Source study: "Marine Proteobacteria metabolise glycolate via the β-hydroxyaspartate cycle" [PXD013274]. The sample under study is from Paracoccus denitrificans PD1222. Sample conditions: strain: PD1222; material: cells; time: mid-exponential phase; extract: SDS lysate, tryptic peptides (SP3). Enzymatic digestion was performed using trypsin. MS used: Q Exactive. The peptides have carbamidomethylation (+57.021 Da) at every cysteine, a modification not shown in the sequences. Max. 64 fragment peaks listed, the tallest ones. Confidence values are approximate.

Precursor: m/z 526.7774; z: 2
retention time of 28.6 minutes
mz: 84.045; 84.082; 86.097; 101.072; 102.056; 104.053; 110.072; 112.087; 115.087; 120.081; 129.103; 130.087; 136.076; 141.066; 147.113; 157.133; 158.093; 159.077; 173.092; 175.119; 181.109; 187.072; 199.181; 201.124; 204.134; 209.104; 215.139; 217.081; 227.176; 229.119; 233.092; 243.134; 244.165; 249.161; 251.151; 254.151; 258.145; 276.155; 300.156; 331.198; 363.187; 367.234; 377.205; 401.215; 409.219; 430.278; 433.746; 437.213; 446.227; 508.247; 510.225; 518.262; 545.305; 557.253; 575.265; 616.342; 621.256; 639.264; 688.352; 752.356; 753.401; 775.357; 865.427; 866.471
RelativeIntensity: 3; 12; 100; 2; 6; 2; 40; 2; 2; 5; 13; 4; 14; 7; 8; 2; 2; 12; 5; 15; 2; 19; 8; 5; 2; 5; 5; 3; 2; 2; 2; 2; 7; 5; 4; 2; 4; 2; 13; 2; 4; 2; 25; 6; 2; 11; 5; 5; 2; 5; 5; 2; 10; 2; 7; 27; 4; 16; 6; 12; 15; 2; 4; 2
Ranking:
* DALHADLAAR - 0.99
Modified residues: none; Chemical formula: C44H73N15O15; Theoretical neutral mass: 1051.5411 Da; Error: -0.8 ppm; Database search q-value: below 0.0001; Protein: Nitrilase/cyanide hydratase and apolipoprotein N-acyltransferase (Pden_2130, A1B3X8); Position in protein: 73-82; Residues the ladder does not order: D1-A2, L7-A9
Ions assigned: 86.097 imm L/I, 110.072 imm H, 112.087 imm R-NH3, 158.093 y1-NH3, 159.077 a2, 175.119 y1, 181.109 internal-HA-CO, 187.072 b2, 201.124 internal-DL-CO, 209.104 internal-HA, 229.119 internal-DL, 251.151 internal-LH, 300.156 b3, 377.205 y7 2+, 409.219 a4, 430.278 y4, 433.746 y8 2+, 437.213 b4, 508.247 b5, 518.262 prec-NH3 2+, 545.305 y5, 616.342 y6, 753.401 y7